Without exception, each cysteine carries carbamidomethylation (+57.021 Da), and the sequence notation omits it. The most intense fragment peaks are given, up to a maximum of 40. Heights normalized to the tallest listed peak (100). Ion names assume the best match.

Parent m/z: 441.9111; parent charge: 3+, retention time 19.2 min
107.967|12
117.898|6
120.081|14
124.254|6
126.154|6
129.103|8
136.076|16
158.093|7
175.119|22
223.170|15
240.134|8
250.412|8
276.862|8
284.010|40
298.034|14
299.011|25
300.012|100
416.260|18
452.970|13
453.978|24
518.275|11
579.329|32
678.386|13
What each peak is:
F immonium 120.08
Y immonium 136.08
y1-NH3 158.09
y1 175.12
y3 416.26
b4 518.28
y4 579.33
y5 678.39
Peptide call: QNKFQVYQLR [99%]
Error: +1.5 ppm
Bonds covered: 5 of 9

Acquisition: Taxon: Homo sapiens. Cleavage enzyme: trypsin. Measured on Orbitrap Fusion Lumos.